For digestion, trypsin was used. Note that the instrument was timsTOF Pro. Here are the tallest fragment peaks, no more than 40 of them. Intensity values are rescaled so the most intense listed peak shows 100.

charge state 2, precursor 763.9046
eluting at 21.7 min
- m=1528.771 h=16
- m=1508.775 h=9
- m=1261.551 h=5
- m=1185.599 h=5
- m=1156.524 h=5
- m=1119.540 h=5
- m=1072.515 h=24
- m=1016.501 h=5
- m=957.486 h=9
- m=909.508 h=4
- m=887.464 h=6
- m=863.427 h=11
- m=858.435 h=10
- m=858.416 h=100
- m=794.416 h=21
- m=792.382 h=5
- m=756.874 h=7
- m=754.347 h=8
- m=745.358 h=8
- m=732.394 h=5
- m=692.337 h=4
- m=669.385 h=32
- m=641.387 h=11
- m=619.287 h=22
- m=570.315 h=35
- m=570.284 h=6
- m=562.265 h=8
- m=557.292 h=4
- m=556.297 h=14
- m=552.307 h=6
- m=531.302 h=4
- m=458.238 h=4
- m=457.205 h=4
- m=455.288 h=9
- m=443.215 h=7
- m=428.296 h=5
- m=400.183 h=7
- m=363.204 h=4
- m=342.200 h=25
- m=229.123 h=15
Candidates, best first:
1) VELIDVPAAGPM(ox)GNK: 99%
PTMs: oxidation on M12
Chemical formula: C66H111N17O22S
Precursor error: +8.9 ppm
Explained intensity: 65%
From protein: Secreted acid phosphatase, putative (PBANKA_0819000, A0A509AIN2)
Measured neutral mass: 1525.795 Da
Peak labels: y5 (562.265); y6 (619.287); y9 (858.416); y10 (957.486); y11 (1072.515); y12 (1185.599); b2 (229.123); b3 (342.200); b4 (455.288); b5 (570.315); b6 (669.385); y9-CH4SO (794.416); b5-H2O (552.307); a6 (641.387)